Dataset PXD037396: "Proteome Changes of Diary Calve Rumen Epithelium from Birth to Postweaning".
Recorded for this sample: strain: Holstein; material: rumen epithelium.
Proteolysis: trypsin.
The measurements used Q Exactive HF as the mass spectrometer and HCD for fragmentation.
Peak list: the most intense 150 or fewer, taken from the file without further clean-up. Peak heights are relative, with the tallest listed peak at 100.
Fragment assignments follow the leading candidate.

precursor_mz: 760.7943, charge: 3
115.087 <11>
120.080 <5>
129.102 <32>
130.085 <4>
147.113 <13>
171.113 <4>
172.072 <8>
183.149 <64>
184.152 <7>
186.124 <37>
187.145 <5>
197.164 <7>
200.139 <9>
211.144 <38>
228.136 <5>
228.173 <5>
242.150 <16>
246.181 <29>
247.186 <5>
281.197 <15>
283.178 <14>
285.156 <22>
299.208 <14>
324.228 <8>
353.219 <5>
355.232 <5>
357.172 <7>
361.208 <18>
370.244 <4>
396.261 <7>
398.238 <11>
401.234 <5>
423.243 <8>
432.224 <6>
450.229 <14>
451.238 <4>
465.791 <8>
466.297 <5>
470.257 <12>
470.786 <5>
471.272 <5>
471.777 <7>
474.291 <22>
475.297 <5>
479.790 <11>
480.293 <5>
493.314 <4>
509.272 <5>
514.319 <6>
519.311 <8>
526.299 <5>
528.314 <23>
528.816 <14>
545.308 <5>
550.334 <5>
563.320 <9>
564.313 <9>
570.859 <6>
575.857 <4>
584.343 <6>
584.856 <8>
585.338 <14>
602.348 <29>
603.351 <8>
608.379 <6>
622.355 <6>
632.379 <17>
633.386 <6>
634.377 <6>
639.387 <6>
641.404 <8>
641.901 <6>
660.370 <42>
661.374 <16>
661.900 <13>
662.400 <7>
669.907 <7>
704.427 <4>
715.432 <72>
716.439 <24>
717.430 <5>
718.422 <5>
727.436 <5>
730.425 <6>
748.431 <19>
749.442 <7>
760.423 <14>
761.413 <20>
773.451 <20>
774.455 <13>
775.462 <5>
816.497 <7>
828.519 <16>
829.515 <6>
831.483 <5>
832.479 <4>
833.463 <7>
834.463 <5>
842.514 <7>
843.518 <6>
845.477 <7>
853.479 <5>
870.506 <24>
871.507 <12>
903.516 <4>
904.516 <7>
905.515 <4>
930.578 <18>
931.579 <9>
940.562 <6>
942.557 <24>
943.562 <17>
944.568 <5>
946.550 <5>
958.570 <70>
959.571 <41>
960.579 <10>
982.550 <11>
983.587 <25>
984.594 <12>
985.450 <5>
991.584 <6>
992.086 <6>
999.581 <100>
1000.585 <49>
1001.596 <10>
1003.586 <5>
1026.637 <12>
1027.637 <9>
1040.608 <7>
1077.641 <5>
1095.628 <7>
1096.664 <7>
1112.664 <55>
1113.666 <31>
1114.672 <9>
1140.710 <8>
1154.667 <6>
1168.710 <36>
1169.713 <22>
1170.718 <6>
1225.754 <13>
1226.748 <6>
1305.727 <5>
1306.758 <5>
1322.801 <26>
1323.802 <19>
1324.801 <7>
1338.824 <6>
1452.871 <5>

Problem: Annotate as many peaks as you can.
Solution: 147.113 = y1 +K | 246.181 = y2 +V | 361.208 = y3 +D | 474.291 = y4 +L | 602.348 = y5 +Q | 715.432 = y6 +L | 828.519 = y7 +I | 942.557 = y8 +N | 471.777 = y8++ | 999.581 = y9 +G | 1112.664 = y10 +L | 1225.754 = y11 +I | 1322.801 = y12 +P | 661.900 = y12++ | 991.584 = y19++ | 186.124 = b2 +GK | 299.208 = b3 +L | 396.261 = b4 +P | 493.314 = b5 +P | 550.334 = b6 +G | 748.431 = b8 +PT | 845.477 = b9 +P | 423.243 = b9++ | 958.570 = b10 +L | 479.790 = b10++ | 528.314 = b11++ +P | 1168.710 = b12 +I | 584.856 = b12++ | 641.404 = b13++ +L | 1338.824 = b14 +G | 669.907 = b14++ | 1452.871 = b15 +N | 129.102 = y1-H2O | 130.085 = y1-NH3 | 584.343 = y5-H2O | 982.550 = y9-NH3 | 1095.628 = y10-NH3 | 281.197 = b3-H2O | 730.425 = b8-H2O | 940.562 = b10-H2O | 470.786 = b10-H2O++ | 471.272 = b10-NH3++ | 519.311 = b11-H2O++ | 575.857 = b12-H2O++ | 718.422 = b15-NH3++ | 930.578 = a10 | 1140.710 = a12 | 171.113 = internal LG | 172.072 = internal GN | 183.149 = internal LP-CO | 211.144 = internal LP | 242.150 = internal LQ | 285.156 = internal LGN | 324.228 = internal LPI | 355.232 = internal ILQ | 398.238 = internal ILGN | 470.257 = internal LQLD | 563.320 = internal PGPTPL | 608.379 = internal PILGNI | 184.152 = internal LP-CO M+1 | 247.186 = y2 M+1 | 475.297 = y4 M+1 | 480.293 = b10++ M+1 | 528.816 = b11++ M+1 | 603.351 = y5 M+1 | 641.901 = b13++ M+1 | 662.400 = y12++ M+1 | 716.439 = y6 M+1 | 829.515 = y7 M+1 | 931.579 = a10 M+1 | 943.562 = y8 M+1 | 944.568 = y8 M+2 | 959.571 = b10 M+1 | 960.579 = b10 M+2 | 992.086 = y19++ M+1 | 1000.585 = y9 M+1 | 1001.596 = y9 M+2 | 1113.666 = y10 M+1 | 1114.672 = y10 M+2 | 1169.713 = b12 M+1 | 1170.718 = b12 M+2 | 1226.748 = y11 M+1 | 1323.802 = y12 M+1 | 1324.801 = y12 M+2

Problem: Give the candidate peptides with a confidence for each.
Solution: GKLPPGPTPLPILGNILQLDVK
Probability correct: 99%